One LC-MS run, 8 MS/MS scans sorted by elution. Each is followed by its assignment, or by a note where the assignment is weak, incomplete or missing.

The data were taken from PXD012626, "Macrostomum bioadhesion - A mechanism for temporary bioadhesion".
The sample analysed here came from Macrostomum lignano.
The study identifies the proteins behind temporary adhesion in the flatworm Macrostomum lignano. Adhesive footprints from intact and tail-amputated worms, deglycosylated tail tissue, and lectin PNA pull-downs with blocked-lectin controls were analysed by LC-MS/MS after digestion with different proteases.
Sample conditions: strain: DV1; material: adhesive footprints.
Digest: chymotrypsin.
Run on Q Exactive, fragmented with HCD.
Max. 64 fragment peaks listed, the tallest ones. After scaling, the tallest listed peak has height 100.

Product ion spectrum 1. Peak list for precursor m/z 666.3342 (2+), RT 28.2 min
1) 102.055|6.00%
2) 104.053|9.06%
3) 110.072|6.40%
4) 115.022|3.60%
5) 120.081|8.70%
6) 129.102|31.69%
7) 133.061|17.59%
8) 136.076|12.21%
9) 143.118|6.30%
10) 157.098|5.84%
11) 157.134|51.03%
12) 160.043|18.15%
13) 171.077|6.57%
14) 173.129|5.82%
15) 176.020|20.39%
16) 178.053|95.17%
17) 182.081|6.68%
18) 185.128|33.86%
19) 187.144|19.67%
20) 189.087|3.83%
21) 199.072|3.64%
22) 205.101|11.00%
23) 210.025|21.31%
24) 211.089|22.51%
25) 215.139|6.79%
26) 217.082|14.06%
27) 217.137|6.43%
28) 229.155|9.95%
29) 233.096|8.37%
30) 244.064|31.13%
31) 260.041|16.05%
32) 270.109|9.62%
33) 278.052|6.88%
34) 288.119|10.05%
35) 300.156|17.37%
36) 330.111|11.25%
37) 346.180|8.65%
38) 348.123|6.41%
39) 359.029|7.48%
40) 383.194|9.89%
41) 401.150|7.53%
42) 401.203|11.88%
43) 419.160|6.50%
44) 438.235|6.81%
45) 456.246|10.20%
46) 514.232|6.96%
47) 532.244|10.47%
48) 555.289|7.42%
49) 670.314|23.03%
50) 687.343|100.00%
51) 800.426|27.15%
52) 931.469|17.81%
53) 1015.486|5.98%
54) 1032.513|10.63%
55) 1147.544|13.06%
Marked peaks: 133.061 y1 +N; 687.343 y6; 800.426 y7 +I; 931.469 y8 +M; 1032.513 y9 +T; 1147.544 y10 +D; 185.128 b2 +LA; 300.156 b3 +D; 401.203 b4 +T; 532.244 b5 +M; 670.314 y6-NH3; 1015.486 y9-NH3; 383.194 b4-H2O; 514.232 b5-H2O; 157.134 a2; 189.087 internal DT-CO; 199.072 internal DT-H2O; 205.101 internal TM-CO; 217.082 internal DT; 233.096 internal TM; 270.109 internal ADT-H2O; 288.119 internal ADT; 330.111 internal DTM-H2O; 346.180 internal TMI; 348.123 internal DTM; 419.160 internal ADTM; 555.289 internal PRTAE; 102.055 Imm-E; 104.053 Imm-M
First choice: LADTMIPRTAEN (99%)
Share of listed intensity explained: 54%

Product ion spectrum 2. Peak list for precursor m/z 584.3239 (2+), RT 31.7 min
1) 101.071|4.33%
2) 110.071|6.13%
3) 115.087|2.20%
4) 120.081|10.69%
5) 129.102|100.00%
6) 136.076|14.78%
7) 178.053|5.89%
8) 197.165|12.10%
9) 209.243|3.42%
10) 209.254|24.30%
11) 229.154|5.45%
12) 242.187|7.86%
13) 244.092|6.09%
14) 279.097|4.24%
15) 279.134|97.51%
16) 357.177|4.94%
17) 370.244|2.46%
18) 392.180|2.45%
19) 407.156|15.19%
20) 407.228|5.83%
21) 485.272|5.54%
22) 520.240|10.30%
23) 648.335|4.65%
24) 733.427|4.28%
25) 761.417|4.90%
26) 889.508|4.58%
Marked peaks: 279.134 y2 +PY; 407.228 y3 +K; 242.187 b2 +KI; 370.244 b3 +Q; 485.272 b4 +D; 648.335 b5 +Y; 761.417 b6 +L; 889.508 b7 +K; 733.427 a6; 244.092 internal QD; 279.097 internal DY; 357.177 internal IQD; 392.180 internal DYL; 407.156 internal QDY; 520.240 internal IQDY; 101.071 Imm-Q; 136.076 Imm-Y
First choice: KIQDYLKPY (99%)
Share of listed intensity explained: 54%

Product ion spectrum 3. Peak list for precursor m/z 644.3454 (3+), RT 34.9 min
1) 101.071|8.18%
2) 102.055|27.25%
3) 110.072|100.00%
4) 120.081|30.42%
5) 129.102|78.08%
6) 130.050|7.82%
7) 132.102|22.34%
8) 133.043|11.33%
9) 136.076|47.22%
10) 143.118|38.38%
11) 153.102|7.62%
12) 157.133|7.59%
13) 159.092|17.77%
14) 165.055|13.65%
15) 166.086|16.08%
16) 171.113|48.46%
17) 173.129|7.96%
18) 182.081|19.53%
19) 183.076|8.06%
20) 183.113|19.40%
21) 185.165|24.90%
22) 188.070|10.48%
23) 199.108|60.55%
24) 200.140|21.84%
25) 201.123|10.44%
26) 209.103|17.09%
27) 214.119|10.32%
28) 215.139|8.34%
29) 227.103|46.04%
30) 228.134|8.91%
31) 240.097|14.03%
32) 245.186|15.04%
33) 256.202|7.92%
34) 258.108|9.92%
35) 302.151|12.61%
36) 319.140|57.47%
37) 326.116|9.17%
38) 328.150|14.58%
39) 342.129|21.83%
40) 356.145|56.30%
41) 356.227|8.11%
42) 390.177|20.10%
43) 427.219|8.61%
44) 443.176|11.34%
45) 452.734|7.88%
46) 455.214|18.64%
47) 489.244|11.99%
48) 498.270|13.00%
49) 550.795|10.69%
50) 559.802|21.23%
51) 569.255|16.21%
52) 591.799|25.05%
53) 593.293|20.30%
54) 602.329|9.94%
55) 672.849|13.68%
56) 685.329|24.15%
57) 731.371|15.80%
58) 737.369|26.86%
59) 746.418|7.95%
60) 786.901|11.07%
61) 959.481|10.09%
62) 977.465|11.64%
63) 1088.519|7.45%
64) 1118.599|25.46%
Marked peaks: 132.102 y1 +L; 245.186 y2 +I; 356.227 b3 +KLN; 452.734 b8(2+); 1118.599 b10 +LT; 559.802 b10(2+); 672.849 b12(2+) +PE; 737.369 b13(2+) +E; 786.901 b14(2+) +V; 731.371 y13-NH3(2+); 550.795 b10-H2O(2+); 328.150 internal TPE; 356.145 internal PEE; 455.214 internal PEEV; 569.255 internal PEEVN; 102.055 Imm-E; 110.072 Imm-H
First choice: KLNPAEHNLTPEEVNIL (99%)
Share of listed intensity explained: 31%

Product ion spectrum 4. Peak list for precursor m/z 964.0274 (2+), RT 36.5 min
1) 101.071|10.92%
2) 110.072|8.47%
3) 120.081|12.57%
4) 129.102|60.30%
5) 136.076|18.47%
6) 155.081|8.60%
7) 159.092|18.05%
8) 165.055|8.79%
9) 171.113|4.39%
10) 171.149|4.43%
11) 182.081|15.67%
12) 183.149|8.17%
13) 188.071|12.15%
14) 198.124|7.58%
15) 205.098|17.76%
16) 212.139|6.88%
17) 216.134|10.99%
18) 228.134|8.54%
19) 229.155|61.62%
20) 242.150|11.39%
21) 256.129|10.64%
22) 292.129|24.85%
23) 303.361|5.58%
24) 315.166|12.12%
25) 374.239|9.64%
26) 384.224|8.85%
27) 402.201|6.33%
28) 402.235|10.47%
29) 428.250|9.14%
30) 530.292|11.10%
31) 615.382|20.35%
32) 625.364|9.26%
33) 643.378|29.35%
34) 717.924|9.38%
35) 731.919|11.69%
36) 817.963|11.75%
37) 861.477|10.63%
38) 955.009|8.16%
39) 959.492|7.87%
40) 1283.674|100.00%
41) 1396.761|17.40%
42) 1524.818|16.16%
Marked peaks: 205.098 y1 +W; 292.129 y2 +S; 959.492 y8; 1283.674 y11 +PQV; 1396.761 y12 +L; 1524.818 y13 +Q; 216.134 b2 +KS; 402.235 b4 +SV; 530.292 b5 +Q; 643.378 b6 +L; 731.919 b13(2+); 817.963 b15(2+) +TA; 861.477 b16(2+) +S; 198.124 b2-H2O; 384.224 b4-H2O; 625.364 b6-H2O; 374.239 a4; 615.382 a6; 955.009 parent-NH3(2+); 228.134 internal VQ; 242.150 internal QL; 315.166 internal SVQ; 402.201 internal SSVQ; 428.250 internal SVQL; 101.071 Imm-Q; 159.092 Imm-W
First choice: KSSVQLPQVREPITASW via the M+1 peak (99%)
Share of listed intensity explained: 62%

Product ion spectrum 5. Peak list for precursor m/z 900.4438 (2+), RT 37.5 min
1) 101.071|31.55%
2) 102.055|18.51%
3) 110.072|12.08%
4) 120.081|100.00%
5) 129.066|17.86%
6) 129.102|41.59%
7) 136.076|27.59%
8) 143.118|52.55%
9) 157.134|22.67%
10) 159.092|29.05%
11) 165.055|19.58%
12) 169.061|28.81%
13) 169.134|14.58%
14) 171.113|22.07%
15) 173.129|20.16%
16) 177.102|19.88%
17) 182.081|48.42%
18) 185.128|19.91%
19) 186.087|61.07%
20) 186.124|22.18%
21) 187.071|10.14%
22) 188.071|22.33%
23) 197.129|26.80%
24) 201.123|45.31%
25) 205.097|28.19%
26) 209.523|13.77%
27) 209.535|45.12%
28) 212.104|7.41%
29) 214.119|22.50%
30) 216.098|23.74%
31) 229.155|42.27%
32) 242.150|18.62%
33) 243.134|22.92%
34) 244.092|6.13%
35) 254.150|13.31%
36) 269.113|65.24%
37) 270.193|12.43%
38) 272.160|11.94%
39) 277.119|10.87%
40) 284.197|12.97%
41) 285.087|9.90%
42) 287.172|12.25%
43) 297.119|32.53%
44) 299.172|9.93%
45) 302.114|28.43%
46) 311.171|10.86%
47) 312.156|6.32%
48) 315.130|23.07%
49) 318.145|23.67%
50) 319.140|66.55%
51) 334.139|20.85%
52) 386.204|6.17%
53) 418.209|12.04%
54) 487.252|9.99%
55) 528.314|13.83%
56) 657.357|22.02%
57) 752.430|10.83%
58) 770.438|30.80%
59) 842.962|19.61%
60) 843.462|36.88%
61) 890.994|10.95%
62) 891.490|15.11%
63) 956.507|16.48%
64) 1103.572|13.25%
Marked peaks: 182.081 y1 +Y; 269.113 y2 +S; 171.113 b2 +GL; 272.160 b3 +T; 528.314 b6 +GKA; 657.357 b7 +E; 770.438 b8 +I; 956.507 b10 +EG; 1103.572 b11 +F; 254.150 b3-H2O; 311.171 b4-H2O; 752.430 b8-H2O; 143.118 a2; 287.172 internal TGK; 297.119 internal EGQ-H2O; 299.172 internal GQI; 315.130 internal EGQ; 334.139 internal EGF; 386.204 internal GKAE; 101.071 Imm-Q; 102.055 Imm-E; 120.081 Imm-F; 136.076 Imm-Y
First choice: GLTGKAEIEGFEGQISY via the M+1 peak (98%)
Share of listed intensity explained: 40%

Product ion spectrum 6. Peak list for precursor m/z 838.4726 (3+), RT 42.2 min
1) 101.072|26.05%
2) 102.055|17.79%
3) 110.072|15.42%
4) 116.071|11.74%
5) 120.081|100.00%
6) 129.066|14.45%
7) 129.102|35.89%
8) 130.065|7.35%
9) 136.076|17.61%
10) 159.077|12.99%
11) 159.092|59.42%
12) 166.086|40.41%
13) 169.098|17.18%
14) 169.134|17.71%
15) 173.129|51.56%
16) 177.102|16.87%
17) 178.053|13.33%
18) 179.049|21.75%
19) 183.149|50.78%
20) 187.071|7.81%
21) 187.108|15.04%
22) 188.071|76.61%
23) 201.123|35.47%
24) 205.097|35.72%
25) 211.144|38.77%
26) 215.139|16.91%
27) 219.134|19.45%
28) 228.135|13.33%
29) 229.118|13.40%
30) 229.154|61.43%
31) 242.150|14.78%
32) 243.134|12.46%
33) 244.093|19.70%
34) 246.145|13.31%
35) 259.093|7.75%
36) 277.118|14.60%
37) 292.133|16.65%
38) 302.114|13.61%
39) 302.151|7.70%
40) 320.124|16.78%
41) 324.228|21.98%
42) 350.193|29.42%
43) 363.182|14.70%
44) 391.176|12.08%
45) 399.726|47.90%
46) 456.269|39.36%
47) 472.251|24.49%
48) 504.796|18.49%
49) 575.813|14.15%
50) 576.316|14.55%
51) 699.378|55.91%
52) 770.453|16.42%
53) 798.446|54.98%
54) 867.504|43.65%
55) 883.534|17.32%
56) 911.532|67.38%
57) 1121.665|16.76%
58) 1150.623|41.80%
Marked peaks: 219.134 y2 +TV; 867.504 y7; 1150.623 y10 +PAD; 575.813 y10(2+); 472.251 b4; 699.378 b6 +VQ; 350.193 b6(2+); 798.446 b7 +V; 399.726 b7(2+); 911.532 b8 +L; 456.269 b8(2+); 504.796 b9(2+) +P; 1121.665 b10 +L; 201.123 y2-H2O; 770.453 a7; 883.534 a8; 324.228 internal LPL; 101.072 Imm-Q; 102.055 Imm-E; 110.072 Imm-H; 576.316 y10(2+) M+1
First choice: RSIDVQVLPLLEPADHREIITV (90%)
Share of listed intensity explained: 41%

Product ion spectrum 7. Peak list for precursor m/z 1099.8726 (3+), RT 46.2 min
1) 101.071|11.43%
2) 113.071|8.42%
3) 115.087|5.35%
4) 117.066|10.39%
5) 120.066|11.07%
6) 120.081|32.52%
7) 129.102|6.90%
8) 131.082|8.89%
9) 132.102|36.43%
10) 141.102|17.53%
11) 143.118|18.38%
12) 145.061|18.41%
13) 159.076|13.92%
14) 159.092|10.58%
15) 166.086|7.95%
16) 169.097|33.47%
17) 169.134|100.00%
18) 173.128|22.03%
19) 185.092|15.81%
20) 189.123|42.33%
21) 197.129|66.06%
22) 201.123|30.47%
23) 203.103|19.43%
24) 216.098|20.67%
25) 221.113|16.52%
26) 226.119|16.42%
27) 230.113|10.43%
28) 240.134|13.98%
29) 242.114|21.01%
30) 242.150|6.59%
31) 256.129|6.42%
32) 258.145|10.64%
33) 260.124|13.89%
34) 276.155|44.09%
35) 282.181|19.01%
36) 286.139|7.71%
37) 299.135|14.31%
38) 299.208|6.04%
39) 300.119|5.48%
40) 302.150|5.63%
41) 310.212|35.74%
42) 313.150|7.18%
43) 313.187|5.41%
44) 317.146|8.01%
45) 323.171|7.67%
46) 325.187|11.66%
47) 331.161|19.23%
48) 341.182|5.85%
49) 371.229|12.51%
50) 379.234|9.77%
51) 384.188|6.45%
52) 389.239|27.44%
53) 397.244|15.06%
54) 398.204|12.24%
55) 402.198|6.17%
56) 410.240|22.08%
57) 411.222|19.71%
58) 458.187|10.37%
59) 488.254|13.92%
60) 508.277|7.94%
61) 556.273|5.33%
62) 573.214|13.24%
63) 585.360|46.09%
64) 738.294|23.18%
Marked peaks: 508.277 y8(2+); 203.103 b2 +TT; 331.161 b3 +Q; 556.273 b10(2+); 185.092 b2-H2O; 313.150 b3-H2O; 101.071 Imm-Q
First choice: TTQSRSLHEAQSRLQTEN(+0.98)VDLQRVAHEY (10%); KPC(+57.02)LYM(+15.99)RC(+57.02)NYEDHRPRMFIPNILEK via the M+1 peak (10%); TTQSRSLHEAQ(+0.98)SRLQTENVDLQRVAHEY (10%); TTQSRSLHEAQSRLQ(+0.98)TENVDLQRVAHEY (5%); another sequence or form (65%)

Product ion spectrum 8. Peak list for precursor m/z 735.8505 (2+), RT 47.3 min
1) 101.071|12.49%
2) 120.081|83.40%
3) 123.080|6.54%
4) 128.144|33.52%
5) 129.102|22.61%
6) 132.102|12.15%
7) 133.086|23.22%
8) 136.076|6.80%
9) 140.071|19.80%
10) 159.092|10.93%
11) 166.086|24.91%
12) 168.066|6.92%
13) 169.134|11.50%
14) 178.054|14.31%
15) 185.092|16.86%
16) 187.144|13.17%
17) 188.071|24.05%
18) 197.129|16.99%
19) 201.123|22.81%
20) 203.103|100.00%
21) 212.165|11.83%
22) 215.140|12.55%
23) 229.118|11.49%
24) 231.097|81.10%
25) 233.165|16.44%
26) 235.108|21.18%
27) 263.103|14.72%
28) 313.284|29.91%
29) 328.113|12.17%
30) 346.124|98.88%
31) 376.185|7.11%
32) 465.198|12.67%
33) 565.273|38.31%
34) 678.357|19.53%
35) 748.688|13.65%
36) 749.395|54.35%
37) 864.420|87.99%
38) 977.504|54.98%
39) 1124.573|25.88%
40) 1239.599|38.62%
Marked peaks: 166.086 y1 +F; 565.273 y4 +RDQ; 678.357 y5 +I; 749.395 y6 +A; 864.420 y7 +D; 977.504 y8 +L; 1124.573 y9 +F; 1239.599 y10 +D; 231.097 b2 +TE; 346.124 b3 +D; 328.113 b3-H2O; 203.103 a2; 201.123 internal LD-CO; 229.118 internal LD; 235.108 internal DF-CO; 263.103 internal DF; 376.185 internal DFL; 101.071 Imm-Q; 120.081 Imm-F
First choice: TEDFLDAIRDQF via the M+1 peak (99%)
Share of listed intensity explained: 71%